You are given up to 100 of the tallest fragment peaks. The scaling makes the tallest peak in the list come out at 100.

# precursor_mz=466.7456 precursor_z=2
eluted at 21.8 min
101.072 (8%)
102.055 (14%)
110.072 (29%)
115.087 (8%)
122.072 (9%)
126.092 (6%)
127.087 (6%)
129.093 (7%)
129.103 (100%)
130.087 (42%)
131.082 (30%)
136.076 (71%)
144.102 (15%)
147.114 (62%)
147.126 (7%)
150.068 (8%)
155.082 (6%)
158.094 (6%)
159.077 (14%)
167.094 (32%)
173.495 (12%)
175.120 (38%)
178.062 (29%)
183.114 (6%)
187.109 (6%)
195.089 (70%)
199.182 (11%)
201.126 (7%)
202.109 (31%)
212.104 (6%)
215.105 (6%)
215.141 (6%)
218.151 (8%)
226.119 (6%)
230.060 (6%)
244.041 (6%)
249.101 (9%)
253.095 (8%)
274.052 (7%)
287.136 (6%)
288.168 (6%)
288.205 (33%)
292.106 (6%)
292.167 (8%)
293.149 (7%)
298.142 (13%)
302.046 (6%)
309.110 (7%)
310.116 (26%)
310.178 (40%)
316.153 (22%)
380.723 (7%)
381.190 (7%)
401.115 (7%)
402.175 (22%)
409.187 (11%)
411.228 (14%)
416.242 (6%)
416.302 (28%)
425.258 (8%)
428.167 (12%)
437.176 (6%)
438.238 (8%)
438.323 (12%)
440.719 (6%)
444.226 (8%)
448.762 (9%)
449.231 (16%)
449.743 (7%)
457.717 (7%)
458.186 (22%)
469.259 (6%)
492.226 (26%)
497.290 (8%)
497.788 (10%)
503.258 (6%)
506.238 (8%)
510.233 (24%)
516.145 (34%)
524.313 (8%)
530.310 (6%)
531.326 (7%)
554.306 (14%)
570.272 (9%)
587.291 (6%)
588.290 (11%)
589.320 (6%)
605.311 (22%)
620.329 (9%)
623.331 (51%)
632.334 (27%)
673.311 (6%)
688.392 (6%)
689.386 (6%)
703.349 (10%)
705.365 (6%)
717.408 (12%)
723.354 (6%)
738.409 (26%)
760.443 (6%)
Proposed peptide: GHDVTIYK
Estimated probability: 99%
Next best: none
Backbone bonds with an ion: 7 of 7; Species: Mus musculus; Neutral mass: 931.477 Da; Order not shown by the fragments: none
Fragment matches: 147.114 = y1, 310.178 = y2, 524.313 = y4, 738.409 = y6, 438.238 = y7++, 195.089 = b2, 310.116 = b3, 409.187 = b4, 510.233 = b5, 129.103 = y1-H2O, 130.087 = y1-NH3, 292.167 = y2-H2O, 293.149 = y2-NH3, 292.106 = b3-H2O, 492.226 = b5-H2O, 605.311 = b6-H2O, 167.094 = a2, 381.190 = a4, 298.142 = int(DVT-H2O), 316.153 = int(DVT), 110.072 = H immonium, 136.076 = Y immonium

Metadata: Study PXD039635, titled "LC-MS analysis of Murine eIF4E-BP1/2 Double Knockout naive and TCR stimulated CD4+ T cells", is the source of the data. Origin (species): Mus musculus. Conditions of this sample: material: CD4+ T cells. The proteins had been digested by trypsin. Instrument of acquisition: Orbitrap Fusion.